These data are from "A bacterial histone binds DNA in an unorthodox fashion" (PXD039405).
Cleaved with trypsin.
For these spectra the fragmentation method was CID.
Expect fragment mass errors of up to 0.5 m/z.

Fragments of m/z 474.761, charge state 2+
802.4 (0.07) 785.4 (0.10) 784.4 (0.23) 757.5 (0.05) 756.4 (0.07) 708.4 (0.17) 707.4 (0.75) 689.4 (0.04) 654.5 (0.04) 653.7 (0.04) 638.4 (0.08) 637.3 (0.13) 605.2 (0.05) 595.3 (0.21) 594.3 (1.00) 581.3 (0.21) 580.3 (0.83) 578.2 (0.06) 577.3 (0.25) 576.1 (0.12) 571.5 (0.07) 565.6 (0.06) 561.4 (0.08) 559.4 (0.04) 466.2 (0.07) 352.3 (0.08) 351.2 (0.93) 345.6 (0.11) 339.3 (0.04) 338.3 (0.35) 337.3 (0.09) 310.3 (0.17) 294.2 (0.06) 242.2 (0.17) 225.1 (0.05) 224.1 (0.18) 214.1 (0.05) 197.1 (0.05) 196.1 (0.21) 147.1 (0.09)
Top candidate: QLIQDGFK
Confidence: near certain
Modified residues: none
Theoretical neutral mass: 947.5076 Da
Bond coverage: 5 of 7
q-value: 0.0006
Source protein: GTP cyclohydrolase FolE2 (folE2, Q6MKE9)
Position in protein: 164-171
Protein's organism: Bdellovibrio bacteriovorus
Stretches of unproven order: Q1-L2, Q4-D5
Marked peaks:
  147.1 y1
  214.1 a2
  224.1 b2-H2O
  242.2 b2
  294.2 y2
  337.3 b3-H2O
  338.3 b3-NH3
  351.2 y3
  352.3 y3 13C
  577.3 y5-NH3
  578.2 y5-NH3 13C
  580.3 b5-H2O
  594.3 y5
  595.3 y5 13C
  637.3 b6-H2O
  689.4 y6-H2O
  707.4 y6
  708.4 y6 13C
  784.4 b7-H2O